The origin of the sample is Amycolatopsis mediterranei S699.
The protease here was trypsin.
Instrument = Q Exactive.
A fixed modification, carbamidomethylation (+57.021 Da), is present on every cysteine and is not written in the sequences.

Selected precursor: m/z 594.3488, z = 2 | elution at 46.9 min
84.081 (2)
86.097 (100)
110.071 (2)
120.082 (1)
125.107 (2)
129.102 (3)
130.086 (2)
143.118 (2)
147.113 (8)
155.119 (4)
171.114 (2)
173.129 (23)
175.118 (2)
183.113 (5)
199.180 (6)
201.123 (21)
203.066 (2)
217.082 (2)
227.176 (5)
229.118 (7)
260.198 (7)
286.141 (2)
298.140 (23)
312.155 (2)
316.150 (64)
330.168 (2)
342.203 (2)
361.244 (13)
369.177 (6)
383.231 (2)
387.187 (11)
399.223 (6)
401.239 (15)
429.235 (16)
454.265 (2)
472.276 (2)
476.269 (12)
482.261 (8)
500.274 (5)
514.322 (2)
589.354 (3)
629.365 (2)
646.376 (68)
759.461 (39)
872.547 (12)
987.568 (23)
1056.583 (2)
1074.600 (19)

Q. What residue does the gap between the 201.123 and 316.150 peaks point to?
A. The spacing of 115.027 matches aspartate (D), whose residue mass is 115.027.

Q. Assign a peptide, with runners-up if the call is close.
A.
  LSDLIGLDTIK, confident

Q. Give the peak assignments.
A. {"84.08": "K-NH3 immonium", "86.10": "L/I immonium", "129.10": "y1-H2O", "130.09": "y1-NH3", "143.12": "IG-CO internal", "147.11": "y1", "171.11": "IG internal", "173.13": "a2", "183.11": "b2-H2O", "199.18": "LI-CO internal", "201.12": "b2", "203.07": "SD internal", "217.08": "DT internal", "227.18": "LI internal", "229.12": "DL internal", "260.20": "y2", "286.14": "GLD internal", "298.14": "b3-H2O", "312.16": "LDT-H2O internal", "316.15": "b3", "330.17": "LDT internal", "342.20": "DLI internal", "361.24": "y3", "387.19": "GLDT internal", "399.22": "DLIG internal", "401.24": "a4", "429.24": "b4", "476.27": "y4", "589.35": "y5", "646.38": "y6", "759.46": "y7", "872.55": "y8", "987.57": "y9", "1056.58": "y10-H2O", "1074.60": "y10"}

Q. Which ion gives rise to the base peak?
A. The peak at m/z 86.097 comes from L/I immonium, that is, the immonium ion of leucine or isoleucine.

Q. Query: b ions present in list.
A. b2, b3 and b4.

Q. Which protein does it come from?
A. 3-hydroxybutyryl-CoA dehydrogenase (RAM_46290, A0A9R0P7E9), residues 220 to 230.